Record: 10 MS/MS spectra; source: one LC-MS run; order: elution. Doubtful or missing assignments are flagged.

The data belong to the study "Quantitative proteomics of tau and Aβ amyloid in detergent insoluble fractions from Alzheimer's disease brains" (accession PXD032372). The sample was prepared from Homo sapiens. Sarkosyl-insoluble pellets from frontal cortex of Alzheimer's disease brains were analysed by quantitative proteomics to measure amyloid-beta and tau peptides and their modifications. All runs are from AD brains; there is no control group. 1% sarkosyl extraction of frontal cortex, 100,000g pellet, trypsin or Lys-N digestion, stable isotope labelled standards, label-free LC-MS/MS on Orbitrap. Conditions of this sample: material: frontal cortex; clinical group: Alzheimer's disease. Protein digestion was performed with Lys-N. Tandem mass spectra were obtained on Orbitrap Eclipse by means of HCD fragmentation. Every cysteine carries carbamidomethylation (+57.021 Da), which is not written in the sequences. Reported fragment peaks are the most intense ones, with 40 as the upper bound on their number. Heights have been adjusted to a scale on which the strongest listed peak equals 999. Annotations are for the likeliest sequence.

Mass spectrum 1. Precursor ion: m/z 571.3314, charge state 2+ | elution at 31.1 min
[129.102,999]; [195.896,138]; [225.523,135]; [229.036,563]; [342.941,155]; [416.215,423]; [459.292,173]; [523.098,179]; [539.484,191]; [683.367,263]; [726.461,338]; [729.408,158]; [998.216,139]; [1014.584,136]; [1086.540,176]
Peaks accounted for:
ion	m/z
b4	416.215
y4	459.292
b7	683.367
y7	726.461
Rank 1: KATDPGIKQAL, 0.60

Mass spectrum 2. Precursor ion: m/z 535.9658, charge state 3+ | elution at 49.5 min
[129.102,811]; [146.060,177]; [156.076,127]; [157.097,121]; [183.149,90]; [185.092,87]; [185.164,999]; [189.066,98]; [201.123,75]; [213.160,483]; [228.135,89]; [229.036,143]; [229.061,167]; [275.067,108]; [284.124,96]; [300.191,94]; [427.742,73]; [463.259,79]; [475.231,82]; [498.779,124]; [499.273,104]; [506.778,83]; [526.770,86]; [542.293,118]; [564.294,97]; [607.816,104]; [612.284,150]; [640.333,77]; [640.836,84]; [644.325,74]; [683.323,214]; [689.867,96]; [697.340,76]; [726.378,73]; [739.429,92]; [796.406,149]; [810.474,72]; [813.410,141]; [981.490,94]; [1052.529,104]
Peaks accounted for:
ion	m/z
y1	156.076
y3	475.231
y9^2	526.770
y4	612.284
y12^2	640.333
y12^2 13C	640.836
y5	683.323
y13^2	689.867
b8	739.429
y6	796.406
b9	810.474
y8	981.490
y9	1052.529
Rank 1: KVVAGVANALAHRYH, 0.90
Formula: C72H116N24O18
Theoretical neutral mass: 1604.8899 Da
Precursor mass error: -8.9 ppm
Backbone bonds with an ion: 10 of 14
Taxon: Bos taurus
Order taken from the database: K1-V2, A4-V6, R13-Y14

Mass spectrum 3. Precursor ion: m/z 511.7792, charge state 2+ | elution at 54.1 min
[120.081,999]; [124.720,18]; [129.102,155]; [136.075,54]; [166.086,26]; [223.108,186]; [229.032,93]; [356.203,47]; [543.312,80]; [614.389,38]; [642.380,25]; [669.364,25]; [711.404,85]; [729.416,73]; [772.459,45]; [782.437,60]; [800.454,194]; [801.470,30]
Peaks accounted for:
ion	m/z
immonium F	120.081
y2	223.108
b7-H2O^2	356.203
b5	543.312
a6	614.389
b6	642.380
b7-H2O	711.404
b7	729.416
a8	772.459
b8-H2O	782.437
b8	800.454
Rank 1: KLTEAVSAFG, 0.90
Formula: C46H75N11O15
Theoretical neutral mass: 1021.5444 Da
Precursor mass error: -0.6 ppm
Backbone bonds with an ion: 4 of 9
Taxon: Homo sapiens
Order taken from the database: K1-A5, F9-G10

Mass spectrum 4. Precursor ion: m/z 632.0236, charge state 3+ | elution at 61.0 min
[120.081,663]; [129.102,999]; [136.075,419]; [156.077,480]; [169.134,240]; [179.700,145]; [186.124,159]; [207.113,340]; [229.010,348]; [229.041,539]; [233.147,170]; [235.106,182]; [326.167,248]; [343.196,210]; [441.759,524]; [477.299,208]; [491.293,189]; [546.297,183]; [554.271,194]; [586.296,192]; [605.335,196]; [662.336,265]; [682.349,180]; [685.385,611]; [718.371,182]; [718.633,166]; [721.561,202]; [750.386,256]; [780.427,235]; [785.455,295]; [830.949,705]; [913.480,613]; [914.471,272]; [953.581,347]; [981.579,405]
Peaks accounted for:
ion	m/z
internal PDL	326.167
y6^2	343.196
b8^2	441.759
b9^2	491.293
y10-H2O^2	546.297
b11^2	605.335
y6	685.385
b7	785.455
y8	913.480
a9	953.581
b9	981.579
Rank 1: KSRLQTAPVPMPDLKNV, 0.90
Formula: C83H144N24O24S
Theoretical neutral mass: 1893.0506 Da
Precursor mass error: -0.9 ppm
Backbone bonds with an ion: 4 of 16
Taxon: Homo sapiens
Order taken from the database: K1-A7, P10-M11, P12-V17

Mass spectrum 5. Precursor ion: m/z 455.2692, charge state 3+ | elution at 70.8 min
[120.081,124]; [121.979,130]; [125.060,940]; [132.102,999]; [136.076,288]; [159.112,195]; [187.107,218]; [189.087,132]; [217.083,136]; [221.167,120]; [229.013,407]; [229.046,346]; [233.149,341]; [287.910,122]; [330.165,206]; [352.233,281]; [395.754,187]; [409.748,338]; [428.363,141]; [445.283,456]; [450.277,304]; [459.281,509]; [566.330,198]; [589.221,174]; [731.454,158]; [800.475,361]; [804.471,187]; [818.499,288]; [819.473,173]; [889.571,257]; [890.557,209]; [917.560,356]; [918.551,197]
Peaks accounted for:
ion	m/z
y1	132.102
immonium Y	136.076
internal SV-CO	159.112
internal SV	187.107
internal DT-CO	189.087
internal DT	217.083
y2	233.149
y3-H2O	330.165
b7^2	409.748
b8-H2O^2	450.277
b8^2	459.281
b10^2	566.330
b6	731.454
b7-H2O	800.475
b8	917.560
Rank 1: KRLGYISVVDTL, 0.90
Formula: C62H106N16O18
Theoretical neutral mass: 1362.7871 Da
Precursor mass error: -1.0 ppm
Backbone bonds with an ion: 5 of 11
Taxon: Homo sapiens
Order taken from the database: K1-I6, V9-D10

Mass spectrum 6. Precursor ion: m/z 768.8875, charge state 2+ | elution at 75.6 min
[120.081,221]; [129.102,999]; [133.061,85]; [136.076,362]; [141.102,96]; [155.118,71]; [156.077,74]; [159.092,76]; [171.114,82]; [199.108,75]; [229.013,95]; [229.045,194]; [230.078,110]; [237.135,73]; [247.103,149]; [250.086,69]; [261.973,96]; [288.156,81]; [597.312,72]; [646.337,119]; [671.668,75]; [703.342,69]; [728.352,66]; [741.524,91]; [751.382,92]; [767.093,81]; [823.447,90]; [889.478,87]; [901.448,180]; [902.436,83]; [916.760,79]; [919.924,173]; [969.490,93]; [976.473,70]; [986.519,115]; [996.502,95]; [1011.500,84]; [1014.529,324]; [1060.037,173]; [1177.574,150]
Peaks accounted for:
ion	m/z
immonium F	120.081
y1	133.061
immonium Y	136.076
y2-NH3	230.078
y2	247.103
b9	901.448
b10-H2O	996.502
b10	1014.529
b11	1177.574
Rank 1: KGTEPPFSGIYLNN, 0.90
Formula: C70H105N17O22
Theoretical neutral mass: 1535.7620 Da
Precursor mass error: -1.0 ppm
Backbone bonds with an ion: 5 of 13
Taxon: Homo sapiens
Order taken from the database: K1-G9

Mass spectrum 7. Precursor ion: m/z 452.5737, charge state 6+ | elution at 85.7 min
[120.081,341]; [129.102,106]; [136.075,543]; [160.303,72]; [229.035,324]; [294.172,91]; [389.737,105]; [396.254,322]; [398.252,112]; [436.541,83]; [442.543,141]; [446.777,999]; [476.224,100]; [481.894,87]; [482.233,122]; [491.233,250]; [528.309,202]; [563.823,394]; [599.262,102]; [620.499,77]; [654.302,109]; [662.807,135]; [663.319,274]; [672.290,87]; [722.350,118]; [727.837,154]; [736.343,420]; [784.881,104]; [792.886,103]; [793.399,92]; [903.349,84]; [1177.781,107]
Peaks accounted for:
ion	m/z
immonium F	120.081
immonium Y	136.075
y6-NH3^2	389.737
y6^2	398.252
y7^2	446.777
b12^3	491.233
y8^2	528.309
y9^2	563.823
b11-NH3^2	654.302
b11^2	662.807
b12-NH3^2	727.837
b12^2	736.343
b13^2	792.886
Rank 1: KSHHGEHERPEFIAYPHLRIRT, 0.90
Formula: C121H184N40O32
Theoretical neutral mass: 2709.4000 Da
Precursor mass error: -0.5 ppm
Backbone bonds with an ion: 6 of 21
Taxon: Homo sapiens
Order taken from the database: K1-E11, H17-T22

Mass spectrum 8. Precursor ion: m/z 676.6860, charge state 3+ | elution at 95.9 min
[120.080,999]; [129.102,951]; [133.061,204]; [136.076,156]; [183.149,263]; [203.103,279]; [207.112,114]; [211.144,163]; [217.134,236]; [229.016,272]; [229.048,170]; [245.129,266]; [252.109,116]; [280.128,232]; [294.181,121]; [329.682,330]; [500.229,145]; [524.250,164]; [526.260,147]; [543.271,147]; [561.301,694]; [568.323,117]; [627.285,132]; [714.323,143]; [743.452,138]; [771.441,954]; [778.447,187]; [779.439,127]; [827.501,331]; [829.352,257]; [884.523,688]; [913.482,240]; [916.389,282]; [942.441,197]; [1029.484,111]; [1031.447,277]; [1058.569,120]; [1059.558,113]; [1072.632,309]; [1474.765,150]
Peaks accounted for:
ion	m/z
immonium F	120.080
internal PI-CO	183.149
y2	203.103
internal PI	211.144
internal PF-CO	217.134
internal PF	245.129
internal NH	252.109
b6^2	329.682
b5	561.301
b7	771.441
b8	884.523
b16^2	913.482
y9	1031.447
Rank 1: KTSPFPILLSFENHVDSP, 0.90
Formula: C94H142N22O28
Theoretical neutral mass: 2027.0364 Da
Precursor mass error: -0.1 ppm
Backbone bonds with an ion: 6 of 17
Taxon: Homo sapiens
Order taken from the database: K1-F5, S10-D16, S17-P18

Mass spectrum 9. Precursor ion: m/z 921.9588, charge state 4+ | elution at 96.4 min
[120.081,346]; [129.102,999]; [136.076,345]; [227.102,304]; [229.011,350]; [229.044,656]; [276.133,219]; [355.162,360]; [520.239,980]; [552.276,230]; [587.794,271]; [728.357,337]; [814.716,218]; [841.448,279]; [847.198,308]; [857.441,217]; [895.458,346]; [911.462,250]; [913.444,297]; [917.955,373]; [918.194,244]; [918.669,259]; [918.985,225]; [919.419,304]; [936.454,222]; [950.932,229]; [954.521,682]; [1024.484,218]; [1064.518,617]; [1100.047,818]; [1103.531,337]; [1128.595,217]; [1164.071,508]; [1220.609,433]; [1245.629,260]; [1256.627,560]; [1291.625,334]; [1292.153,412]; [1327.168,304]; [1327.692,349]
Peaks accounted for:
ion	m/z
b10^2	552.276
b11^2	587.794
b24^3	895.458
b8	919.419
y19^2	1064.518
y20^2	1100.047
b10	1103.531
y21^2	1164.071
y22^2	1220.609
b12	1245.629
y25^2	1327.168
Rank 1: KLEETSACLAAALQAVEEKIRQEDAQGPRDSAAE, 0.90
Formula: C152H254N46O58S
Theoretical neutral mass: 3683.8061 Da
Precursor mass error: +0.0 ppm
Backbone bonds with an ion: 9 of 33
Taxon: Homo sapiens
Order taken from the database: K1-C8, V16-D24, A25-E34

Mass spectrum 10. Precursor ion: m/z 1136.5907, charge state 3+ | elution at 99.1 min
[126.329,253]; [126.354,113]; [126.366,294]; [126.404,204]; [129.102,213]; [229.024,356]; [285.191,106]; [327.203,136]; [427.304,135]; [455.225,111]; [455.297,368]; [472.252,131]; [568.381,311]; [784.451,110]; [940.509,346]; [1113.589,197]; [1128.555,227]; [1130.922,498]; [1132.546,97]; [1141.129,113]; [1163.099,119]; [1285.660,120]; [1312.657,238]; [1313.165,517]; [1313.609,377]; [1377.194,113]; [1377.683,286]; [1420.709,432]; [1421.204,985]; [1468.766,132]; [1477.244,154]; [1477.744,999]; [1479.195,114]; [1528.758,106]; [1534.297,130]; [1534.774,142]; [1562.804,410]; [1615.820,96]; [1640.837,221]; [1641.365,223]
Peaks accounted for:
ion	m/z
b3	285.191
internal GVGI	327.203
a5	427.304
y4-NH3	455.225
b5	455.297
y4	472.252
b6	568.381
b8	784.451
y17^2	940.509
y10	1128.555
prec-NH3^3	1130.922
y24^2	1312.657
y24^2 13C	1313.165
y25^2	1377.194
y26^2	1420.709
y26^2 13C	1421.204
y13	1468.766
y27^2	1477.244
b15	1528.758
Rank 1: KGVGIISEGNETVEDIAARLNIPMSQVNPREA, 0.90
Formula: C144H243N43O50S
Theoretical neutral mass: 3406.7515 Da
Precursor mass error: -0.4 ppm
Backbone bonds with an ion: 9 of 31
Taxon: Homo sapiens
Order taken from the database: K1-V3, G4-I5, G9-D15, I16-R19, L20-I22, P23-N28, P29-A32